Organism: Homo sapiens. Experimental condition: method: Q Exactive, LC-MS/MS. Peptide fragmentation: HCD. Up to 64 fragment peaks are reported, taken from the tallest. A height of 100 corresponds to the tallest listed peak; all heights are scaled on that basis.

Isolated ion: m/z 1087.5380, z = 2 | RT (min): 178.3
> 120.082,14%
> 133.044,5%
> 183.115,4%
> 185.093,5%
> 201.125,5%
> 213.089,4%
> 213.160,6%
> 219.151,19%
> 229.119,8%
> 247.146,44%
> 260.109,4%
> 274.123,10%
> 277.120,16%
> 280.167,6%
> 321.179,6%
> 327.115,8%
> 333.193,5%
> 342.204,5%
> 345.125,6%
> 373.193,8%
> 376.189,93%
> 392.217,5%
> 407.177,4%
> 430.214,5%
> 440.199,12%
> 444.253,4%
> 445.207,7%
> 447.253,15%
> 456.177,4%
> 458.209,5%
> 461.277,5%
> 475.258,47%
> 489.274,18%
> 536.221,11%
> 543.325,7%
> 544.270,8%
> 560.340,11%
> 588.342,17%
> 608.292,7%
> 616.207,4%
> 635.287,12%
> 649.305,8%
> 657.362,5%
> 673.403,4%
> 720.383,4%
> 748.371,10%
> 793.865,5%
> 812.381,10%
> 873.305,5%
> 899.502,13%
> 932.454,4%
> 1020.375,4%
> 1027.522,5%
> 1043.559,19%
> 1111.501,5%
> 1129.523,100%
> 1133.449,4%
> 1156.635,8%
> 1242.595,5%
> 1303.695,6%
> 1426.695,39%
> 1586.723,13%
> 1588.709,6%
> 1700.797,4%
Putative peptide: VFEVIC(cam)PSIPGYGFSEASSK 0.99
Mods: carbamidomethylation on C6; Monoisotopic mass: 2173.0402 Da; Precursor mass error: +9.8 ppm; Protein match: Epoxide hydrolase 1 (EPHX1, P07099); Observed mass: 2173.061 Da; Order not fixed by the main ion series: V1-F2, P7-S8, P10-Y12, G13-F14, S15-E16, S18-K20
Annotation:
> 120.082,14% [imm(F)]
> 133.044,5% [imm(C(cam))]
> 183.115,4% [internal SI-H2O]
> 185.093,5% [internal PS]
> 201.125,5% [internal SI]
> 213.089,4% [n/a]
> 213.160,6% [internal VI]
> 219.151,19% [a2]
> 229.119,8% [internal EV]
> 247.146,44% [b2]
> 260.109,4% [n/a]
> 274.123,10% [internal IC(cam)]
> 277.120,16% [internal FE]
> 280.167,6% [n/a]
> 321.179,6% [y3]
> 327.115,8% [internal C(cam)PS-H2O]
> 333.193,5% [n/a]
> 342.204,5% [internal EVI]
> 345.125,6% [internal C(cam)PS]
> 373.193,8% [internal VIC(cam)]
> 376.189,93% [b3]
> 392.217,5% [y4]
> 407.177,4% [n/a]
> 430.214,5% [n/a]
> 440.199,12% [n/a]
> 444.253,4% [n/a]
> 445.207,7% [n/a]
> 447.253,15% [n/a]
> 456.177,4% [n/a]
> 458.209,5% [internal IC(cam)PS]
> 461.277,5% [n/a]
> 475.258,47% [b4]
> 489.274,18% [internal FEVI]
> 536.221,11% [n/a]
> 543.325,7% [n/a]
> 544.270,8% [n/a]
> 560.340,11% [n/a]
> 588.342,17% [b5]
> 608.292,7% [y6]
> 616.207,4% [n/a]
> 635.287,12% [n/a]
> 649.305,8% [n/a]
> 657.362,5% [n/a]
> 673.403,4% [n/a]
> 720.383,4% [a6]
> 748.371,10% [b6]
> 793.865,5% [y15 2+]
> 812.381,10% [y8]
> 873.305,5% [n/a]
> 899.502,13% [n/a]
> 932.454,4% [b8]
> 1020.375,4% [n/a]
> 1027.522,5% [n/a]
> 1043.559,19% [n/a]
> 1111.501,5% [n/a]
> 1129.523,100% [y11]
> 1133.449,4% [n/a]
> 1156.635,8% [n/a]
> 1242.595,5% [n/a]
> 1303.695,6% [n/a]
> 1426.695,39% [y14]
> 1586.723,13% [y15]
> 1588.709,6% [n/a]
> 1700.797,4% [n/a]